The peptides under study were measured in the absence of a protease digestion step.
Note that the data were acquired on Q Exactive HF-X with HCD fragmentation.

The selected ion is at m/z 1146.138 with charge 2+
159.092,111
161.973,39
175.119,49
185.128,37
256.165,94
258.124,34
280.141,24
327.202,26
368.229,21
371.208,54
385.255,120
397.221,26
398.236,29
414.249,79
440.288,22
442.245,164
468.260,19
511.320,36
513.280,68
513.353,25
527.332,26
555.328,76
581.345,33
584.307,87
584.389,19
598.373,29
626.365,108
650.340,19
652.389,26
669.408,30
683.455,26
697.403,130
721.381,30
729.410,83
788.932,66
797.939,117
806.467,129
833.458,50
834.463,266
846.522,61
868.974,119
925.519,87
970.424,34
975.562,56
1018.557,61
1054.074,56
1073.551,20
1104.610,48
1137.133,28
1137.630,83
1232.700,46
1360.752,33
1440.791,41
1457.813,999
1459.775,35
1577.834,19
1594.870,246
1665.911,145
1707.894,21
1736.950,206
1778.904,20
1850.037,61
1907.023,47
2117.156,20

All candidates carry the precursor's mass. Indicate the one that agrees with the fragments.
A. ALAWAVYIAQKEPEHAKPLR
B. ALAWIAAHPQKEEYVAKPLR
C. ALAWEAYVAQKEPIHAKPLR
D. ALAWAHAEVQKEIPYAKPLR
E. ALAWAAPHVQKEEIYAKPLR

The answer is B. Matched fragment ions of the b and y series: 16 for A, 32 for B, 15 for C, 18 for D and 16 for E.

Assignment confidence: 0.99
Assigned peaks:
175.12 y1 +R
385.26 y3 +PL
513.35 y4 +K
584.39 y5 +A
683.46 y6 +V
846.52 y7 +Y
975.56 y8 +E
1104.61 y9 +E
1232.70 y10 +K
1360.75 y11 +Q
1457.81 y12 +P
729.41 y12^2+
1594.87 y13 +H
797.94 y13^2+
1665.91 y14 +A
833.46 y14^2+
1736.95 y15 +A
868.97 y15^2+
1850.04 y16 +I
925.52 y16^2+
1018.56 y17^2+ +W
1054.07 y18^2+ +A
185.13 b2 +AL
256.17 b3 +A
442.25 b4 +W
555.33 b5 +I
626.37 b6 +A
697.40 b7 +A
834.46 b8 +H
1707.89 b15
1907.02 b17 +AK
2117.16 b19 +PL
368.23 y3-NH3
1440.79 y12-NH3
1577.83 y13-NH3
788.93 y13-H2O^2+
650.34 b12-NH3^2+
414.25 a4
527.33 a5
598.37 a6
669.41 a7
806.47 a8
1137.13 parent-H2O^2+
1137.63 parent-NH3^2+
258.12 internal-AW
280.14 internal-AAH
371.21 internal-LAW
159.09 immonium W